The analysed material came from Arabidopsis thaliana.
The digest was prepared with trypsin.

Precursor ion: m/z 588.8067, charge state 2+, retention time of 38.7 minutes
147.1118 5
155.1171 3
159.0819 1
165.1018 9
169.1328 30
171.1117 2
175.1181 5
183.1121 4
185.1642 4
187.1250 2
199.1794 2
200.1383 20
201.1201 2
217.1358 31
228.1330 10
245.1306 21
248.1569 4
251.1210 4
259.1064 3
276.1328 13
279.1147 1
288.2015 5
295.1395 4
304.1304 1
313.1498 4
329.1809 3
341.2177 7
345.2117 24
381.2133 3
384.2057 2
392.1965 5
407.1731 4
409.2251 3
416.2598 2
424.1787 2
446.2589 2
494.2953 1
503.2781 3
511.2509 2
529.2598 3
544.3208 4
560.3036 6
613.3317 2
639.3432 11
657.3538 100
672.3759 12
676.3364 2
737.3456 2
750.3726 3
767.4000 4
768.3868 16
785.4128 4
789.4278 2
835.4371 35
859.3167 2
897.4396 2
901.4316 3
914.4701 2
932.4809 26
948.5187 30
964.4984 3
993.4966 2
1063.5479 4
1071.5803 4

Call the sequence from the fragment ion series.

The neutral mass calculated from the precursor m/z 588.8067 and charge 2+ is 1175.599 Da.

Start at 19.018 (water plus a proton) and follow the y series from the C-terminus:
y1 147.1118: +128.0940 = K
y2 248.1569: +101.0451 = T
y3 345.2117: +97.0548 = P
y4 446.2589: +101.0472 = T
y5 503.2781: +57.0192 = G
y6 560.3036: +57.0255 = G
y7 657.3538: +97.0502 = P
y8 785.4128: +128.0590 = Q
y9 932.4809: +147.0681 = F
How far from the last y ion to MH+? 244.13 = maybe F + P, or L/I + M; order not shown

b ions read from the N-terminal end; the starting point is a proton (1.007):
b2 245.1306: +244.1233 = maybe F + P, or L/I + M; order not shown
b3 392.1965: +147.0659 = F

So far the sequence reads <gap 244.1233>FQPGGTPTK, with masses in place of the unread parts.

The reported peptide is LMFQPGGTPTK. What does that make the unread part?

LM accounts for the 244.1233 gap (calc. 244.125).
Calculated mass 1175.601 Da; observed 1175.599 Da.

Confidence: 0.99
Peak assignments:
| m/z | ion |
|---|---|
| 147.1118 | y(1) |
| 248.1569 | y(2) |
| 345.2117 | y(3) |
| 446.2589 | y(4) |
| 503.2781 | y(5) |
| 560.3036 | y(6) |
| 657.3538 | y(7) |
| 329.1809 | y(7)²⁺ |
| 785.4128 | y(8) |
| 932.4809 | y(9) |
| 245.1306 | b(2) |
| 392.1965 | b(3) |
| 639.3432 | y(7)-H2O |
| 767.4000 | y(8)-H2O |
| 768.3868 | y(8)-NH3 |
| 384.2057 | y(8)-H2O²⁺ |
| 914.4701 | y(9)-H2O |
| 217.1358 | a(2) |
| 251.1210 | MF-CO internal |
| 276.1328 | FQ internal |
| 279.1147 | MF internal |
| 313.1498 | PGGT internal |
| 407.1731 | MFQ internal |
| 511.2509 | PGGTPT internal |
Likely co-fragmented peptide: NLLYQQQLR/2 at m/z 588.33, with y(1) 175.1181, b(2) 228.1330, y(2) 288.2015, b(3) 341.2177, y(3) 416.2598, y(4) 544.3208, y(5) 672.3759, y(6) 835.4371, y(7) 948.5187